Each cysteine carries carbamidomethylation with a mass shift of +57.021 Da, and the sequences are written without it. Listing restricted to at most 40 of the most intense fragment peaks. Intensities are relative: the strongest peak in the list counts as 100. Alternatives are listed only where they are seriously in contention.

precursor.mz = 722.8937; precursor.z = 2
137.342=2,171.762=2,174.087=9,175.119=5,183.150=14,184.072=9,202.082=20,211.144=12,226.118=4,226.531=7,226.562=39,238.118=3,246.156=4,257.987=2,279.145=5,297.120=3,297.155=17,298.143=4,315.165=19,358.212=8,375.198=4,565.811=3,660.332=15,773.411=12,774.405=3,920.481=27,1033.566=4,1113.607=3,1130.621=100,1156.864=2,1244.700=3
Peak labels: 1130.621 [y10] | 920.481 [y8] | 202.082 [b2] | 315.165 [b3] | 297.155 [b3-H2O] | 660.332 [y6] | 183.150 [internal-IP-CO] | 773.411 [y7] | 211.144 [internal-IP] | 174.087 [a2] | 184.072 [b2-H2O] | 358.212 [internal-PIF] | 175.119 [y1] | 375.198 [y3] | 246.156 [y2] | 1033.566 [y9] | 298.143 [b3-NH3] | 1113.607 [y10-NH3] | 565.811 [y10^2]
Proposed sequence: NSIPIFIGIDEAR 0.99
Calculated mass: 1443.7722 Da
Precursor error: +0.5 ppm
Intensity explained: 79%
Bond coverage: 9 of 12
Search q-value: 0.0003
Neutral mass: 1443.773 Da
Residues whose order the peaks leave open: N1-S2, G8-D10

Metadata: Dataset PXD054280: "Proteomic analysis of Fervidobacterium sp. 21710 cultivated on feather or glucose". The sample: organism: Fervidobacterium sp; strain: DSM 21710; genome: CP126500. The protein sample was treated with trypsin for digestion. The mass spectrometer used for acquisition was Orbitrap Exploris 480.